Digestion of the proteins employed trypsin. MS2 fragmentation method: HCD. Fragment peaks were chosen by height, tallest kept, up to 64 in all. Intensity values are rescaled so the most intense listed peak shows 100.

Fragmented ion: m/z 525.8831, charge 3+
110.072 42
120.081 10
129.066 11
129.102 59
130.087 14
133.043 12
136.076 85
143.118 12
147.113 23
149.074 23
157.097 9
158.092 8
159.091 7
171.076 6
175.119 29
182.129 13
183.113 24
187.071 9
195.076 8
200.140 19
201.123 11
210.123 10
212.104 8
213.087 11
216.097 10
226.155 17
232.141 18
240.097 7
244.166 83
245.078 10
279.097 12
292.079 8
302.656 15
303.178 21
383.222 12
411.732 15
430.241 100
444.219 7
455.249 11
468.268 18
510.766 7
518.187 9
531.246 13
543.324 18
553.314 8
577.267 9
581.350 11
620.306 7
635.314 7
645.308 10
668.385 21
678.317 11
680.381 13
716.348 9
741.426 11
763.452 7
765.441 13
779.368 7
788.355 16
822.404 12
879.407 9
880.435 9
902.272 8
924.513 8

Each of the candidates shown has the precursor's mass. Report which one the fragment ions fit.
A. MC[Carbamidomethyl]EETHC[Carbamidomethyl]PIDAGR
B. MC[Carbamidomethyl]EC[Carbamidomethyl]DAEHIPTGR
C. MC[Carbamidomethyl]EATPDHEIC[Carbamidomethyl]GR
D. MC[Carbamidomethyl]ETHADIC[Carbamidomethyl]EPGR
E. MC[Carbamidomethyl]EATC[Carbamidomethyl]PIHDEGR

MC[Carbamidomethyl]EC[Carbamidomethyl]DAEHIPTGR, option B. Matches among the b and y ions: 4 for A, 6 for B, 3 for C, 3 for D and 3 for E.

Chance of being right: 0.99
Assigned peaks: 110.072 immonium H | 133.043 immonium C(cam) | 158.092 y1-NH3 | 175.119 y1 | 232.141 y2 | 292.079 b2 | 430.241 y4 | 543.324 y5 | 680.381 y6